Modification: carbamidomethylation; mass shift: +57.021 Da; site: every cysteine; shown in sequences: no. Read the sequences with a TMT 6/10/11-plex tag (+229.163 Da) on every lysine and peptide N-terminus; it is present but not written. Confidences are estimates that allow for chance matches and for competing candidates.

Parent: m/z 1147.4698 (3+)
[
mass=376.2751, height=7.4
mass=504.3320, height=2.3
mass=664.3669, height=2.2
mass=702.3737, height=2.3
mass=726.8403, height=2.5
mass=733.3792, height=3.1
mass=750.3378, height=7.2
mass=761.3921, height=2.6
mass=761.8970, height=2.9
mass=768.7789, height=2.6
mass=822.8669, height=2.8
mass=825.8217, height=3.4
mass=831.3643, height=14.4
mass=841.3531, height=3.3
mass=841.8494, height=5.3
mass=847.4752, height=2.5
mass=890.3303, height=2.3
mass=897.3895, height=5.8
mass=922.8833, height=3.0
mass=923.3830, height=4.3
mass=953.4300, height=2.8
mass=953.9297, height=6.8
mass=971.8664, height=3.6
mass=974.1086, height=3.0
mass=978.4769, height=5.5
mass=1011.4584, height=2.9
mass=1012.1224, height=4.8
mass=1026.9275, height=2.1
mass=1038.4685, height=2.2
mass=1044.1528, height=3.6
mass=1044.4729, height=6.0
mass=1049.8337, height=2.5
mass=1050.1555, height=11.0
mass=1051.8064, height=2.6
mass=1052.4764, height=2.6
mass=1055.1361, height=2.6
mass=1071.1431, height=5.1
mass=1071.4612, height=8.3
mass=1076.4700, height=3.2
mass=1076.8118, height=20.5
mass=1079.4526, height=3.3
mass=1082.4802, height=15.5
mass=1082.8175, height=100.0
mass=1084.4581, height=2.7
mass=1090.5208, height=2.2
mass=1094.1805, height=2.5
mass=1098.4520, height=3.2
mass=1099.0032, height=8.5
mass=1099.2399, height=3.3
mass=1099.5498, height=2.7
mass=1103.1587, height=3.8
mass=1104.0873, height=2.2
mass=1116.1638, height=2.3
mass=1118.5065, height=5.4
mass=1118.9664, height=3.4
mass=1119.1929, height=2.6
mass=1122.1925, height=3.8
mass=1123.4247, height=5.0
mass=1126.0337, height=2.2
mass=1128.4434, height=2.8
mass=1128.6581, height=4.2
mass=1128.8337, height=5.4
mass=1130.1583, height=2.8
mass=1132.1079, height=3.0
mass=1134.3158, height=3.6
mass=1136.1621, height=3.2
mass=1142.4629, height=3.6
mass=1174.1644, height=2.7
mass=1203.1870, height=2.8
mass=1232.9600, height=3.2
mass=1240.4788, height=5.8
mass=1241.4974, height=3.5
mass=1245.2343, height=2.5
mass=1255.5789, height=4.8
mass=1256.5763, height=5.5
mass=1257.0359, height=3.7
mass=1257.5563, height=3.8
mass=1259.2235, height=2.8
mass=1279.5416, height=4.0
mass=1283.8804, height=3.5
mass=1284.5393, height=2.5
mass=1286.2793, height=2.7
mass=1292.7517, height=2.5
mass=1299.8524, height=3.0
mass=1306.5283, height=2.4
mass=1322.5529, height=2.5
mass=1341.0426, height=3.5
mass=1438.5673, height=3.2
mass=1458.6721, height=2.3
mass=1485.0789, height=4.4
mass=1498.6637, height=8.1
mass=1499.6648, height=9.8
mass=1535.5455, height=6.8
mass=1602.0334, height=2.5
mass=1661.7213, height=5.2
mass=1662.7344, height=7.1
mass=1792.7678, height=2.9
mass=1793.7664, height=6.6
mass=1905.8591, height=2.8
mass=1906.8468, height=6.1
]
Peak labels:
376.2751,y1
504.3320,y2
664.3669,y3
733.3792,y4-98
831.3643,y4
841.3531,y11-98^2
841.8494,y11-98^2 isotope
890.3303,y11^2
922.8833,y12-98^2
923.3830,y12-98^2 isotope
971.8664,y12^2
978.4769,b6
1240.4788,y7
1255.5789,b8
1256.5763,y8-98
1498.6637,b10
1499.6648,b10 isotope
1535.5455,y9
1661.7213,b11
1662.7344,b11 isotope
1792.7678,b12
1905.8591,b13
1906.8468,b13 isotope
Sequence: ENIDNYNYNEYMIT[+79.9663]NS[+79.9663]ELS[+79.9663]CQK
Assignment confidence: very likely, 95%
Modified residues: phosphorylation on T14, phosphorylation on S16 and phosphorylation on S19 | Elemental formula: C131[13C]8H215N32[15N]2O57P3S2 | Mass error: +1.2 ppm | Explained intensity: 23% | Backbone bonds with an ion: 11 of 21 | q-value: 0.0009 | Protein match: Chorein N-terminal domain-containing protein (PF3D7_0522400, C0H4F8) | Neutral mass: 3439.388 Da

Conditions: This one is from Plasmodium falciparum 3D7. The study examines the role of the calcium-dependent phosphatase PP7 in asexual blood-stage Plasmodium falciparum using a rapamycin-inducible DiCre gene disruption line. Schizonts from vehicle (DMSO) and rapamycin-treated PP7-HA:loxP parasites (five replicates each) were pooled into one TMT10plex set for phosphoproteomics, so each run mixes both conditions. Sample details: strain: 3D7 DiCre PP7-HA:loxP; material: schizonts (saponin-lysed parasite pellet); medium: RPMI 1640 with Albumax II in human erythrocytes; extract: SMOAC phosphopeptide enrichment, basic reversed-phase fractionation; tmt channels: vehicle (DMSO) vs rapamycin-induced PP7 disruption, 5 each; fraction: fraction 4. Protein cleavage by trypsin. The measurements used Orbitrap Eclipse as the mass spectrometer and CID for fragmentation.